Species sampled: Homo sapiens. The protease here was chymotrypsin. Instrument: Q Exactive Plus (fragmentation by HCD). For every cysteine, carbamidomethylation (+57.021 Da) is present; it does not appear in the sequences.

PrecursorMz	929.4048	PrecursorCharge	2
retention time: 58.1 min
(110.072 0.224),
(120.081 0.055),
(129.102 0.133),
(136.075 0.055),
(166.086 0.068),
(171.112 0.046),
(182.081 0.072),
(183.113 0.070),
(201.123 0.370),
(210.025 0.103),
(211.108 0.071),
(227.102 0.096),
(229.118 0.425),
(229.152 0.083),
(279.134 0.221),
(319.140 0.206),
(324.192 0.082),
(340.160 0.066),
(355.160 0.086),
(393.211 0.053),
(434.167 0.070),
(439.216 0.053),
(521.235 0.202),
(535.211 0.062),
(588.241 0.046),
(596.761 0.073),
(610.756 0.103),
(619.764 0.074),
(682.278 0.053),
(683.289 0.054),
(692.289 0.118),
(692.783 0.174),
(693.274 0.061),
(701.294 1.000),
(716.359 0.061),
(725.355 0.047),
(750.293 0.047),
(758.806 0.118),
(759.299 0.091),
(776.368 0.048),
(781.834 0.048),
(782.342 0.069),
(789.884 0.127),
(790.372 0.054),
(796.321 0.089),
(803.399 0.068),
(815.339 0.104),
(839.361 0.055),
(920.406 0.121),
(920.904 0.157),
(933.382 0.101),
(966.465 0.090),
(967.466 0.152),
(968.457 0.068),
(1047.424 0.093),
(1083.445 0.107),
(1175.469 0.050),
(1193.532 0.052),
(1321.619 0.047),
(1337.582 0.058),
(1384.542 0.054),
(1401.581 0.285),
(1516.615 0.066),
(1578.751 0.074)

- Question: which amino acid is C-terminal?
  Y = tyrosine.

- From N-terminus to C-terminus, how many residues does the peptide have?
  15 residues long.

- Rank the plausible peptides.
  EVLDPEQNHNFTDHY
Chance of being right: 99%

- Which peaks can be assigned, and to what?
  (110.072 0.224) [H immonium],
(120.081 0.055) [F immonium],
(129.102 0.133) [?],
(136.075 0.055) [Y immonium],
(166.086 0.068) [?],
(171.112 0.046) [?],
(182.081 0.072) [y1],
(183.113 0.070) [?],
(201.123 0.370) [a2],
(210.025 0.103) [?],
(211.108 0.071) [b2-H2O],
(227.102 0.096) [internal PE],
(229.118 0.425) [b2],
(229.152 0.083) [?],
(279.134 0.221) [?],
(319.140 0.206) [y2],
(324.192 0.082) [b3-H2O],
(340.160 0.066) [?],
(355.160 0.086) [internal PEQ],
(393.211 0.053) [?],
(434.167 0.070) [y3],
(439.216 0.053) [b4-H2O],
(521.235 0.202) [?],
(535.211 0.062) [y4],
(588.241 0.046) [y9 2+],
(596.761 0.073) [?],
(610.756 0.103) [?],
(619.764 0.074) [?],
(682.278 0.053) [y5],
(683.289 0.054) [?],
(692.289 0.118) [y11-H2O 2+],
(692.783 0.174) [y11-NH3 2+],
(693.274 0.061) [?],
(701.294 1.000) [y11 2+],
(716.359 0.061) [?],
(725.355 0.047) [?],
(750.293 0.047) [y12-NH3 2+],
(758.806 0.118) [y12 2+],
(759.299 0.091) [?],
(776.368 0.048) [?],
(781.834 0.048) [?],
(782.342 0.069) [?],
(789.884 0.127) [?],
(790.372 0.054) [?],
(796.321 0.089) [y6],
(803.399 0.068) [?],
(815.339 0.104) [y13 2+],
(839.361 0.055) [?],
(920.406 0.121) [parent-H2O 2+],
(920.904 0.157) [parent-NH3 2+],
(933.382 0.101) [y7],
(966.465 0.090) [?],
(967.466 0.152) [?],
(968.457 0.068) [?],
(1047.424 0.093) [y8],
(1083.445 0.107) [?],
(1175.469 0.050) [y9],
(1193.532 0.052) [?],
(1321.619 0.047) [?],
(1337.582 0.058) [?],
(1384.542 0.054) [y11-NH3],
(1401.581 0.285) [y11],
(1516.615 0.066) [y12],
(1578.751 0.074) [?]

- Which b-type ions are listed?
  b2.

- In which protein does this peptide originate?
  Lon protease homolog 2, peroxisomal (LONP2, Q86WA8), residues 461 to 475.